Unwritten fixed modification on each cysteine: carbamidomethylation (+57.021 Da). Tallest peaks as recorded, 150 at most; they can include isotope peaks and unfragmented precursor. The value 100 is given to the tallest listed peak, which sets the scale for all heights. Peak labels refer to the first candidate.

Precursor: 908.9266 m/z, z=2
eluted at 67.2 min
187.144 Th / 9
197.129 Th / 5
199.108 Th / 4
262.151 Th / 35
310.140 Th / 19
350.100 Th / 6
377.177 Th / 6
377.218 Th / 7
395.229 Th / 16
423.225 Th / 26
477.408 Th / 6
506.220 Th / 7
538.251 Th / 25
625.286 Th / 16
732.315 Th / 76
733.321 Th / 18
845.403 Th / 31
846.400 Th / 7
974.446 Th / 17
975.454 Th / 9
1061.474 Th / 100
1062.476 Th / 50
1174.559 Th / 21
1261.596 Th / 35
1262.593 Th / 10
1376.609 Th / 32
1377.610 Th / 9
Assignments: y2 +SR (262.15), y3 +D (377.18), y4 +E (506.22), y6 +PE (732.32), y7 +L (845.40), y8 +E (974.45), y9 +S (1061.47), y10 +I (1174.56), y11 +S (1261.60), y12 +D (1376.61), b3-H2O (310.14), b4-H2O (423.23), b5-H2O (538.25), b6-H2O (625.29), a2 (199.11), y6 iso1 (733.32), y7 iso1 (846.40), y8 iso1 (975.45), y9 iso1 (1062.48), y11 iso1 (1262.59), y12 iso1 (1377.61)
Shortlist:
1. EPTLDSISELPEEDSR (prob. 99%)
Modifications: none
Calculated monoisotopic mass: 1815.8374 Da
Precursor mass error: +0.7 ppm
Cleavages seen: 10 of 15
Protein's organism: Mus musculus
Residues whose order the peaks leave open: E1-L4, P11-E12, S15-R16

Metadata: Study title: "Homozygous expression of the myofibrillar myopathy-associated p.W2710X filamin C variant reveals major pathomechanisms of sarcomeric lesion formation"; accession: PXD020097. Sample species: Mus musculus. Conditions of this sample: material: soleus muscle fiber sarcoplasm, laser-microdissected; extract: tryptic digest. Proteins were cut into peptides with trypsin. MS/MS acquired on Q Exactive.